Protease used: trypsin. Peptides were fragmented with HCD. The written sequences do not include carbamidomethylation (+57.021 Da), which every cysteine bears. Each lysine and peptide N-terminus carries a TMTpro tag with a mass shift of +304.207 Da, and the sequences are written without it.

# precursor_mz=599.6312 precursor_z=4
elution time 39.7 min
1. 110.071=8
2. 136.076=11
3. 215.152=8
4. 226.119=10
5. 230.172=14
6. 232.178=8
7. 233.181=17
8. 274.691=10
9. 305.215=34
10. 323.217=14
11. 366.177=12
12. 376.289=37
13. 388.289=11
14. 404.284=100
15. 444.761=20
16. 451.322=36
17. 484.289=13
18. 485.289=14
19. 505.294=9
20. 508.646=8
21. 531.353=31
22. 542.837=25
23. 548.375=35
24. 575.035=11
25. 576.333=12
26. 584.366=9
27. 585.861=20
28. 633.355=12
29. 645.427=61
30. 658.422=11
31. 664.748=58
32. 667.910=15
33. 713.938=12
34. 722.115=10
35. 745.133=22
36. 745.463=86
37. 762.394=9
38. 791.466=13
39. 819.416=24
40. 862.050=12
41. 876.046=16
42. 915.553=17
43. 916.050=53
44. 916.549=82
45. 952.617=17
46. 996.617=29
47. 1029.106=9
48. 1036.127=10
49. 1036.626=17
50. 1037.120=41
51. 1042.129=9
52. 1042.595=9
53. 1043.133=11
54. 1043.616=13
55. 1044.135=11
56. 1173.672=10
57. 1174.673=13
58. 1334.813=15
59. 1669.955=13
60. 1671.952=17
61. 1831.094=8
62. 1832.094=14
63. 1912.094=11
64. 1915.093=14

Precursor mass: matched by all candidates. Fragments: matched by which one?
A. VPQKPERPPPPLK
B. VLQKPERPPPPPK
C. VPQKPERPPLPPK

Option C, VPQKPERPPLPPK. The counts of b and y ions that match are 10 for A, 10 for B and 14 for C.

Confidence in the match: firm, 99%
Ions assigned:
mz,ion
226.119,PQ internal
274.691,y2 2+
305.215,intact tag
323.217,y3 2+
376.289,a1
404.284,b1
451.322,y1
531.353,b4 2+
548.375,y2
584.366,b10 3+
645.427,y3
658.422,PQK internal
664.748,y12 3+
667.910,y9 2+
713.938,b7-NH3 2+
876.046,b10 2+
952.617,y6
996.617,y12 2+
1334.813,y9